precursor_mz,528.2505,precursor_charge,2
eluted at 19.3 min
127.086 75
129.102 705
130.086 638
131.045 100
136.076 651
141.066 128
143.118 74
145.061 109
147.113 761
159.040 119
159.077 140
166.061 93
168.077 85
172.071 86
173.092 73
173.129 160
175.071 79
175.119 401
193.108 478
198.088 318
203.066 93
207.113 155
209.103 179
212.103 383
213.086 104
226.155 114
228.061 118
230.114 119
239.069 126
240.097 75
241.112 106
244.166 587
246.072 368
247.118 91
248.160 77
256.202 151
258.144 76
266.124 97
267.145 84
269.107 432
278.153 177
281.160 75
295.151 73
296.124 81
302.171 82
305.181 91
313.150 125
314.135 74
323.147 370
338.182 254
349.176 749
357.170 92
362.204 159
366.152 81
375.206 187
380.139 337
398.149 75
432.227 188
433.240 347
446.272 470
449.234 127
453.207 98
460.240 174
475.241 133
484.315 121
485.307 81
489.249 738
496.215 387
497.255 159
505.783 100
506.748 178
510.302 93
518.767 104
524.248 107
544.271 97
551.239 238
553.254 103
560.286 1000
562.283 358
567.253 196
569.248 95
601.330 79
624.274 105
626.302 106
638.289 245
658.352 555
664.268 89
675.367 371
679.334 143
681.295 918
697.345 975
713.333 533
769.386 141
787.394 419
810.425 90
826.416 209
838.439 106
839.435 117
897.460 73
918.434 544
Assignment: (carb)-DSIHAGGPMK
Probability: 0.99
Mass error: -0.1 ppm | Organism: Homo sapiens | Precursor neutral mass: 1054.486 Da | Order taken from the database: none
What each peak is:
y1-H2O	129.10
y1-NH3	130.09
a1	131.05
y1	147.11
b1	159.04
int. GGP	212.10
b2-H2O	228.06
b2	246.07
int. HAG	266.12
y2	278.15
int. HAGG	323.15
int. SIH	338.18
y7 2+	349.18
y3	375.21
y4	432.23
y9 2+	449.23
y5	489.25
b4	496.22
y6	560.29
b5	567.25
b6	624.27
b7	681.30
y7	697.35
y8	810.43
y9	897.46

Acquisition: The sample was prepared from Homo sapiens. Sample details: clinical group: histologically normal; time: adult; material: CD4+ T cells; extract: basic reversed-phase peptide fractionation; method: basic reversed-phase fractionation, LTQ Orbitrap Elite; fraction: 11. The digest was prepared with trypsin. Fragmentation was done with HCD.